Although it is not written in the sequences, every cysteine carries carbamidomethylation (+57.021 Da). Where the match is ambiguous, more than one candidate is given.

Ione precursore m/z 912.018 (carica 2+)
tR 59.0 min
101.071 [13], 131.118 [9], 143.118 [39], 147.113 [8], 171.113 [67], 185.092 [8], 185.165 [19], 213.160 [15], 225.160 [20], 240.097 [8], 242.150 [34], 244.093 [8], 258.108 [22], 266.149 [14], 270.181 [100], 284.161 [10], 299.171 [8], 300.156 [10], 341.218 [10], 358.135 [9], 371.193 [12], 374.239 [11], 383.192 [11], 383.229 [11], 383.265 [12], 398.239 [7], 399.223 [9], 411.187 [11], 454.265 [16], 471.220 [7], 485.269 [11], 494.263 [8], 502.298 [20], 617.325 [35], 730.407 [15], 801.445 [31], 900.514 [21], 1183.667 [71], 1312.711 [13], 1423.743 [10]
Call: GIVLQEPSVVAIDQNLK, high
Calculated mass: 1822.0200 Da | Backbone bonds with an ion: 12 of 16 | Protein match: Cell shape-determining protein MreB (mreB, Q31RI7) | Position in protein: 30-46 | Species: Synechococcus elongatus | Observed mass: 1822.021 Da | Order not fixed by the main ion series: G1-I2, P7-V9, N15-L16
Matched peaks: 101.071: Imm-Q, 143.118: a2, 147.113: y1, 171.113: b2, 185.092: int PS, 185.165: int IV-CO, 213.160: int IV, 240.097: int QE-H2O, 242.150: int LQ, 244.093: int DQ, 258.108: int QE, 266.149: int PSV-H2O, 270.181: b3, 284.161: int PSV, 300.156: int AID, 341.218: int VLQ, 358.135: int DQN, 371.193: int LQE, 374.239: y3, 383.229: int PSVV, 383.265: b4, 399.223: int VAID, 454.265: int PSVVA, 471.220: int IDQN, 485.269: y4-NH3, 502.298: y4, 617.325: y5, 730.407: y6, 801.445: y7, 900.514: y8, 1183.667: y11, 1312.711: y12, 1423.743: y13-NH3

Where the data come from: Source organism: Synechococcus elongatus PCC 7942 = FACHB-805. Sample details: strain: PCC 7942; material: isolated thylakoid membranes; genotype: wild type; medium: BG11; treatment: growth light (40 µmol photons m-2 s-1); time: 14 days. Proteins were subjected to digestion with trypsin. Instrument = Q Exactive.